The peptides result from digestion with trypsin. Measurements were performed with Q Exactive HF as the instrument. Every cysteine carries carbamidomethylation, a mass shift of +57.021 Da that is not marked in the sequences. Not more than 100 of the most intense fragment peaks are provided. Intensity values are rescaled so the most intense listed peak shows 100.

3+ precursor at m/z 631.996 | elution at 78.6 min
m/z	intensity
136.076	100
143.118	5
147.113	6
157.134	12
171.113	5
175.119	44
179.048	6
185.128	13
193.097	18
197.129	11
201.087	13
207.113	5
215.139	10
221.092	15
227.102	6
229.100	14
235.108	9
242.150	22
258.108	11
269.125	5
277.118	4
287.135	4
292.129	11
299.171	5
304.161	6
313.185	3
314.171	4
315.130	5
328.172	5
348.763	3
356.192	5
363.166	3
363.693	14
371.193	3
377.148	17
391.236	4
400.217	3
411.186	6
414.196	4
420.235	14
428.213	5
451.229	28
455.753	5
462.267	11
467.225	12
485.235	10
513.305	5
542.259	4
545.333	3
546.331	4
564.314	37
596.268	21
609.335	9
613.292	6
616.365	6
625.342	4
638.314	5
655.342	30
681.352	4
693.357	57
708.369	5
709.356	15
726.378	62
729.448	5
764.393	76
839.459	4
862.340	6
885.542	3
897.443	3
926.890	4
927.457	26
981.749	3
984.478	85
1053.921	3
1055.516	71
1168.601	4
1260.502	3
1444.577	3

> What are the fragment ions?
175.119 (y1), 304.161 (y2), 451.229 (y3), 564.314 (y4), 693.357 (y5), 764.393 (y6), 927.457 (y7), 984.478 (y8), 1055.516 (y9), 1168.601 (y10), 242.150 (b2), 371.193 (b3), 428.213 (b4), 655.342 (b6), 726.378 (b7), 839.459 (b8), 287.135 (y2-17), 411.186 (b4-17), 638.314 (b6-17), 708.369 (b7-18), 709.356 (b7-17), 400.217 (a4), 143.118 (internal GI-28), 157.134 (internal AL-28), 171.113 (internal GI), 185.128 (internal AL), 193.097 (internal GY-28), 201.087 (internal AE), 207.113 (internal YA-28), 221.092 (internal GY), 235.108 (internal YA), 258.108 (internal QE), 277.118 (internal FE), 292.129 (internal AGY), 299.171 (internal INA), 313.185 (internal ALAG), 314.171 (internal AEI), 315.130 (internal QEG), 356.192 (internal GINA), 363.166 (internal AGYA), 414.196 (internal EGIN), 136.076 (immonium Y)

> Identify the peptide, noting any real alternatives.
* IQEGINALAGYAEIFER [0.99]

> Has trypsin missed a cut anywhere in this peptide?
No.

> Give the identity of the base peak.
For m/z 136.076, the assignment is immonium Y: the immonium ion of tyrosine.

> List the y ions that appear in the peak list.
y1, y2, y3, y4, y5, y6, y7, y8, y9 and y10.